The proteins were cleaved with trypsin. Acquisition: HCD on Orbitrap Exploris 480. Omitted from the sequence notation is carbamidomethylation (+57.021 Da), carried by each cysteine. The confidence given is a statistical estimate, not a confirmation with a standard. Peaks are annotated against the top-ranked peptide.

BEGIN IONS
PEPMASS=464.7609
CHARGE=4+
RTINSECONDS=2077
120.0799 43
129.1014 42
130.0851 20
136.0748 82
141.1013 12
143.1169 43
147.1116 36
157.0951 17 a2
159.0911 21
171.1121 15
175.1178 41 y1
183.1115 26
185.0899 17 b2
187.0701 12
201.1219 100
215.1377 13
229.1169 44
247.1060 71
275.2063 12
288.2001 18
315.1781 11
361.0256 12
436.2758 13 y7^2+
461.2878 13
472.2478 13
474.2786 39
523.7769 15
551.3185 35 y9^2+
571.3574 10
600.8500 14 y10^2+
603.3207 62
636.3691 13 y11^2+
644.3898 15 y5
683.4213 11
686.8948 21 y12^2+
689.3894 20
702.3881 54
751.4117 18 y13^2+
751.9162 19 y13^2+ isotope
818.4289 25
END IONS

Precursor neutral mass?
That works out to 1855.014 Da: (m/z − 1.00728) × 4.

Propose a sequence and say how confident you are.
SPAVETAVTEKVEALRR
Confidence: confident, 99%
Lower-ranked matches: none